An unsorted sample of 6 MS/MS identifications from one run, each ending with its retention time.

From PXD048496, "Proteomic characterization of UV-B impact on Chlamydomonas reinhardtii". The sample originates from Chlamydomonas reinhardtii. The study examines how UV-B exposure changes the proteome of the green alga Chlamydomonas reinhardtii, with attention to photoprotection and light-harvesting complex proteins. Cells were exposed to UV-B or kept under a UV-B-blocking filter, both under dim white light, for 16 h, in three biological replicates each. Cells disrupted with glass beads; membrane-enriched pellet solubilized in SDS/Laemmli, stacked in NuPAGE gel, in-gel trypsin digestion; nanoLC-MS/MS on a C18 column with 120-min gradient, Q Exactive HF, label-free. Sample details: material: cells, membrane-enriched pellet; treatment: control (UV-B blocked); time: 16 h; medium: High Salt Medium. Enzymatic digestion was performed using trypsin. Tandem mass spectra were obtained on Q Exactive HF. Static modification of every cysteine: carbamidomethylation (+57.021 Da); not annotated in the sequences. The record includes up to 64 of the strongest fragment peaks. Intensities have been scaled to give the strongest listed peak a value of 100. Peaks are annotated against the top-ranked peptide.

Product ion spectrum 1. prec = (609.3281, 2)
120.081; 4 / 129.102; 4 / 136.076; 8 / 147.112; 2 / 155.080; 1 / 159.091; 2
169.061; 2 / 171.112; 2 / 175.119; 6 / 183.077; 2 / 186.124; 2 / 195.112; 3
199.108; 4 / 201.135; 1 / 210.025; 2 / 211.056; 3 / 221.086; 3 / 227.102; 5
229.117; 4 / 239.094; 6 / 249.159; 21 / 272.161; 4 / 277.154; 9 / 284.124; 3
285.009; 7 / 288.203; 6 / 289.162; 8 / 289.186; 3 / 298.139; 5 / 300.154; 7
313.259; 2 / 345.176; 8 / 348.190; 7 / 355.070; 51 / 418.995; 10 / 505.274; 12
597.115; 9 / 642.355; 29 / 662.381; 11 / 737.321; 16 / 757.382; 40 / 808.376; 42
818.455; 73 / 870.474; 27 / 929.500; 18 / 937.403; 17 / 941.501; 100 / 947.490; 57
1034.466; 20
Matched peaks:
941.501: y9
757.382: y7
642.355: y6
870.474: y8
249.159: a2
277.154: b2
136.076: imm(Y)
300.154: internal-AID
348.190: b3
175.119: y1
288.203: y2
284.124: internal-GPE
Sequences that fit:
* YIAIDAGPELR: 99%
RT (min): 35.4

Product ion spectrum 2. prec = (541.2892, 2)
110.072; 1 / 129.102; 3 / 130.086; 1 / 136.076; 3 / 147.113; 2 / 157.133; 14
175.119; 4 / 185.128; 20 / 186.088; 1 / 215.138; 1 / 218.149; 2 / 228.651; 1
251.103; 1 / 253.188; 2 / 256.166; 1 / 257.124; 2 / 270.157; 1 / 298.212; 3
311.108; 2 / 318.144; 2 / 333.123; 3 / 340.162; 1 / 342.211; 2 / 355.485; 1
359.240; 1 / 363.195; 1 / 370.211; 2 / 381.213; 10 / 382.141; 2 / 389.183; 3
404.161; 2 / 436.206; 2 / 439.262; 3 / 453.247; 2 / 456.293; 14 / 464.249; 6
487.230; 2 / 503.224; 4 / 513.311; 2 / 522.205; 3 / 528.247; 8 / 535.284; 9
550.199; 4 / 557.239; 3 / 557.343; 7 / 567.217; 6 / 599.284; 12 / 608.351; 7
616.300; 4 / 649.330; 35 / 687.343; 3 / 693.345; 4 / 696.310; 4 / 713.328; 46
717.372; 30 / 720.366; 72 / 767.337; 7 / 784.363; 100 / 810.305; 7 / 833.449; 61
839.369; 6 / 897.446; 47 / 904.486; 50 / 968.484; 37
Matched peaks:
784.363: y7
720.366: y7-CH4SO
833.449: y8-CH4SO
904.486: y9-CH4SO
897.446: y8
713.328: y6
968.484: y9
649.330: y6-CH4SO
185.128: b2
157.133: a2
599.284: y5
381.213: y3
535.284: y5-CH4SO
528.247: y4
767.337: y7-NH3
464.249: y4-CH4SO
298.212: b3
333.123: internal-NAM(+15.99)
129.102: y1-H2O
136.076: imm(Y)
218.149: y2
382.141: internal-AM(+15.99)Y
404.161: internal-ANAM(+15.99)
147.113: y1
257.124: internal-ANA
370.211: internal-AIAN
186.088: internal-AN
256.166: internal-AIA
130.086: y1-NH3
Sequences that fit:
* IAIANAM(+15.99)YAK: 99%
RT (min): 15.1

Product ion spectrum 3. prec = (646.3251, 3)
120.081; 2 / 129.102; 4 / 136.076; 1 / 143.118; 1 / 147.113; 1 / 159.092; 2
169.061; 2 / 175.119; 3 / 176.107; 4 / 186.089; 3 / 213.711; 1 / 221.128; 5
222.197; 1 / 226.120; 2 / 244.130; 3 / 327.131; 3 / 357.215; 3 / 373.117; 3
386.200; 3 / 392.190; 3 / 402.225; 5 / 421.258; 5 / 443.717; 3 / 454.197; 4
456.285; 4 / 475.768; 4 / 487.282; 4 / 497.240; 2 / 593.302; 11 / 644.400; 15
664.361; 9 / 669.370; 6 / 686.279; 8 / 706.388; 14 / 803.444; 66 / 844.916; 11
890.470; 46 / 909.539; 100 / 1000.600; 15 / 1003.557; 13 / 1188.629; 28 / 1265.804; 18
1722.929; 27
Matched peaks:
803.444: y7
890.470: y8
1188.629: y11
706.388: y6
1003.557: y9
593.302: y5
844.916: y15^2
402.225: y7^2
421.258: y3
221.128: a2
186.089: internal-GQ
373.117: internal-PDC
175.119: y1
120.081: imm(F)
Sequences that fit:
* FTPDCKGQISPLGDFVR: 99%
RT (min): 49.3

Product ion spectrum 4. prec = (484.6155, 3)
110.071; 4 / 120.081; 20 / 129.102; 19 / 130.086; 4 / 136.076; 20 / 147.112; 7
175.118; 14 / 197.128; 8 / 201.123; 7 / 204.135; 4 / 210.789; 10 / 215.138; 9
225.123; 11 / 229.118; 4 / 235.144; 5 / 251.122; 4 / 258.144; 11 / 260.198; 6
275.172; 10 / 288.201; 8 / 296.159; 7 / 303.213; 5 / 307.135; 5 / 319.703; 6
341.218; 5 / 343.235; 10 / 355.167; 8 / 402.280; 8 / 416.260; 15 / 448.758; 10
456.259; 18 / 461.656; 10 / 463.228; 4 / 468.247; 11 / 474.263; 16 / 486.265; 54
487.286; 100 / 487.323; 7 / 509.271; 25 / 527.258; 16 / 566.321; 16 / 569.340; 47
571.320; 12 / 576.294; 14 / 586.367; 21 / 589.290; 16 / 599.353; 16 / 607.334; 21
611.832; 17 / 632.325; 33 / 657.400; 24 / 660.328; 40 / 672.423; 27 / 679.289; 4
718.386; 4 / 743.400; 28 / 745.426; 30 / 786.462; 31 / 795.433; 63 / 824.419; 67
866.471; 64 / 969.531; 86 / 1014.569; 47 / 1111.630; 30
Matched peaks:
866.471: b8
795.433: b7
569.340: b5
657.400: y6
586.367: y5
456.259: b4
474.263: b9-H2O^2
566.321: b11-H2O^2
416.260: y3
175.118: y1
468.247: internal-PEAVA
Sequences that fit:
* LRGELPEAVALQR: 99%
RT (min): 26.1

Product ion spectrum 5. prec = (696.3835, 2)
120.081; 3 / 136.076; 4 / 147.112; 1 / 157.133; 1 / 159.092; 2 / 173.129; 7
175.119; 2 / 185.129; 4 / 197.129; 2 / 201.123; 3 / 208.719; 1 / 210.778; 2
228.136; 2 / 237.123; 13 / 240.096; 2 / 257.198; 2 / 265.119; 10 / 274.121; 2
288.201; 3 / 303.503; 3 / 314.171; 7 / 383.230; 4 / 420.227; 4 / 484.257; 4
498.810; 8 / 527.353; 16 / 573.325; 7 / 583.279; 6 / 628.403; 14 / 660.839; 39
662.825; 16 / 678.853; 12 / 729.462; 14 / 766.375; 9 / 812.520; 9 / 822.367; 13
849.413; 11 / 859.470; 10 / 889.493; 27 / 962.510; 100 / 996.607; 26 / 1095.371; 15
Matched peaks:
996.607: y10
527.353: y5
628.403: y6
237.123: a2
265.119: b2
812.520: y8
498.810: y10^2
383.230: internal-AITP
136.076: imm(Y)
147.112: y1
Sequences that fit:
* TYMPSAITPALVK: 99%
RT (min): 48.8

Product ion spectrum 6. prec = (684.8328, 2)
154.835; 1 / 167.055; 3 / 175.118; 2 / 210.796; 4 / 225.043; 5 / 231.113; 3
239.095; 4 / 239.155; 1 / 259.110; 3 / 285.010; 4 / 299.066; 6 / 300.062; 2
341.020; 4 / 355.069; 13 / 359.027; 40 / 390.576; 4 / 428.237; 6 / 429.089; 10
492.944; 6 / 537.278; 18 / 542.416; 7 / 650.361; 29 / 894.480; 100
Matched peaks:
894.480: y7
650.361: y5
537.278: y4
231.113: a2
259.110: b2
175.118: y1
Sequences that fit:
* (-17.03)-QFTDPFLNTFR: 99%
RT (min): 98.0